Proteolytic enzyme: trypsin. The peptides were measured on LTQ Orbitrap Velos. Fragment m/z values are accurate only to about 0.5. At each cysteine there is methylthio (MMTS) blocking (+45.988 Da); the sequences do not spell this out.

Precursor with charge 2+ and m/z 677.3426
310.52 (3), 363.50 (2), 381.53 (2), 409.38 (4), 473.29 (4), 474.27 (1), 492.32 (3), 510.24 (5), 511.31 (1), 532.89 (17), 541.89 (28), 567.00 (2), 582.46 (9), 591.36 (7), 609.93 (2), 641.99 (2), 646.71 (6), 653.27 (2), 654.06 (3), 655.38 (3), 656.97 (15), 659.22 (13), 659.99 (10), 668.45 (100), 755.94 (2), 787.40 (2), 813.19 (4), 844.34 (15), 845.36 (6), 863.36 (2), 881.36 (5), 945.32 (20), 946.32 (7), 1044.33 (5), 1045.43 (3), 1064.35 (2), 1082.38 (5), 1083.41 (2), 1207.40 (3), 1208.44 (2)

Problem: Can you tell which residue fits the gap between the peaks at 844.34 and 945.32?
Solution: Between the peaks lies a gap of 100.98, matching threonine (T), for which the residue mass is 101.05.

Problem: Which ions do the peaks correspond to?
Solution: {"y6": 787.40, "y7 +G": 844.34, "y8 +T": 945.32, "y9 +H": 1082.38, "y9²⁺": 541.89, "y10²⁺ +V": 591.36, "y11²⁺ +T": 641.99, "b4": 409.38, "b5 +T": 510.24, "b7 +GS": 654.06, "b9 +NI": 881.36, "b10 +Y": 1044.33, "b11 +Y": 1207.40, "y9-H2O²⁺": 532.89, "y10-H2O²⁺": 582.46, "b5-H2O": 492.32, "b9-H2O": 863.36, "p-H2O²⁺": 668.45, "b5 M+1": 511.31, "y7 M+1": 845.36, "y8 M+1": 946.32, "b10 M+1": 1045.43, "y9 M+1": 1083.41, "b11 M+1": 1208.44}

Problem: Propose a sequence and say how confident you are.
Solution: ATVHTGSNIYYK (almost certain, 99%)

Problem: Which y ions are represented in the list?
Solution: y6, y7, y8, y9, y10 and y11.

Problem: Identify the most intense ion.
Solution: The ion observed at m/z 668.45 is p-H2O²⁺. It represents the whole peptide after loss of water.